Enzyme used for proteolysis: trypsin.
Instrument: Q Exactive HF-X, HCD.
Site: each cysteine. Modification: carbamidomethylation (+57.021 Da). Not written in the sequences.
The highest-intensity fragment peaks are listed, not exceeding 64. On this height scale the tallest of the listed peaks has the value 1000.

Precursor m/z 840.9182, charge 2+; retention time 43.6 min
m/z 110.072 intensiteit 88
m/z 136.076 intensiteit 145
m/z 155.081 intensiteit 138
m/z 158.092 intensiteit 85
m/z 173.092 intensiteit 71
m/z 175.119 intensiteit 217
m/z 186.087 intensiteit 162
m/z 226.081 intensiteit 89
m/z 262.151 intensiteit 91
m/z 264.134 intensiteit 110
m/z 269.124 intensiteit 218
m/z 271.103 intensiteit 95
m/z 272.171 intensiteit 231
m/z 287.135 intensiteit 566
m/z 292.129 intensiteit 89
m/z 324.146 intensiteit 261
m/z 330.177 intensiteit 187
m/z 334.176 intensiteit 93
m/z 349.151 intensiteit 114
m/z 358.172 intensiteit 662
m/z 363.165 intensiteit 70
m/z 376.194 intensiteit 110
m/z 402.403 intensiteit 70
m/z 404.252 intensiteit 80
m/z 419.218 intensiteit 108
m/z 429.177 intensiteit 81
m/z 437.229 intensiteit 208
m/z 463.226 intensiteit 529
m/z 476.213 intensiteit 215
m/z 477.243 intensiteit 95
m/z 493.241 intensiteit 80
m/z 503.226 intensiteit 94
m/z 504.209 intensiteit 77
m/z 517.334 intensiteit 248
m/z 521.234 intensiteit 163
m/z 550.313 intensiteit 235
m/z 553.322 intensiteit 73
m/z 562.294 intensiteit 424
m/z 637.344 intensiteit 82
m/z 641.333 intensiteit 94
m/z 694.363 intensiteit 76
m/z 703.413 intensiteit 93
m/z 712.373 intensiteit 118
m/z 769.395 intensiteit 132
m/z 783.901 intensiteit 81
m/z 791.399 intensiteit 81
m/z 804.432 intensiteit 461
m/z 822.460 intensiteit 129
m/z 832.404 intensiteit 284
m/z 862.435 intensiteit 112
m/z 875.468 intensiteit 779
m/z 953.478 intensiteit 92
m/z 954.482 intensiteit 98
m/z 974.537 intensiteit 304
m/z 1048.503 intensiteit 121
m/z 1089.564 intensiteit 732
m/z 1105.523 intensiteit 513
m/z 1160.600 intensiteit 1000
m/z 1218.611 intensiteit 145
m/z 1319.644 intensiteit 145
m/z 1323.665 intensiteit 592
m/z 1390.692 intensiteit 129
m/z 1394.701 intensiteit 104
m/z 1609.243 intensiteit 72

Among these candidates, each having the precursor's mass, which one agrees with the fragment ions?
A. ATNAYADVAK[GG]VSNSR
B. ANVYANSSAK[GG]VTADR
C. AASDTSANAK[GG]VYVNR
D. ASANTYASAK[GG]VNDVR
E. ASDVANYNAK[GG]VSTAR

Answer: A

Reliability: firm
Peak assignments: 136.076 -> Imm-Y, 155.081 -> b2-H2O, 158.092 -> y1-NH3, 173.092 -> b2, 175.119 -> y1, 186.087 -> internal NA, 262.151 -> y2, 269.124 -> b3-H2O, 287.135 -> b3, 330.177 -> a4, 349.151 -> internal NAY, 358.172 -> b4, 376.194 -> y3, 463.226 -> y4, 493.241 -> a5, 503.226 -> b5-H2O, 504.209 -> b5-NH3, 521.234 -> b5, 562.294 -> y5, 804.432 -> y6, 832.404 -> p-NH3++, 875.468 -> y7, 974.537 -> y8, 1089.564 -> y9, 1160.600 -> y10, 1218.611 -> b11, 1323.665 -> y11, 1394.701 -> y12